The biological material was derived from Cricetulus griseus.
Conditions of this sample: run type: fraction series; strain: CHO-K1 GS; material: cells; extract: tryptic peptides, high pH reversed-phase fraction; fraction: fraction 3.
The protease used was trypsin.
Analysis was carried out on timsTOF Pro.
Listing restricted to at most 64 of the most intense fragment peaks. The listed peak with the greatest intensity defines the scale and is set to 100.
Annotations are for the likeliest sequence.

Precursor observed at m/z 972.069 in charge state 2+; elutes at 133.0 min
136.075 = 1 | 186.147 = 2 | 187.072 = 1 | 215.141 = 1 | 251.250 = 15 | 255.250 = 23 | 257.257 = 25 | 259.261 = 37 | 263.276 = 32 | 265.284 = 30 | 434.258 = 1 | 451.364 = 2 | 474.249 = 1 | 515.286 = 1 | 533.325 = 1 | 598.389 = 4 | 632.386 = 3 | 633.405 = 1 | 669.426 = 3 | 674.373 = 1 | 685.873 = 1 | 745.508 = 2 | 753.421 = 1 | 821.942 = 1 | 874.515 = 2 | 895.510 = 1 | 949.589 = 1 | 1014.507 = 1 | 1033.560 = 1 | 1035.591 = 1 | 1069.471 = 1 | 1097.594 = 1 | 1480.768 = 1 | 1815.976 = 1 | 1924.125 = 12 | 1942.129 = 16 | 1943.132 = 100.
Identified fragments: 434.258 -> b1+, 533.325 -> b2+, 598.389 -> y2+, 669.426 -> y3+, 874.515 -> b5+, 1943.132 -> precursor+
Sequences that fit:
1) (tmtpro)-EVVLEEGTIAFK(tmtpro) [fairly confident, 90%]
Modified residues: a TMTpro tag on the N-terminus and a TMTpro tag on K12
Elemental formula: C77[13C]14H149N15[15N]4O26
Monoisotopic mass: 1942.1272 Da
Bond coverage: 5 of 11
Neutral mass: 1942.123 Da
Order not shown by the fragments: V3-E5, E6-I9, F11-K12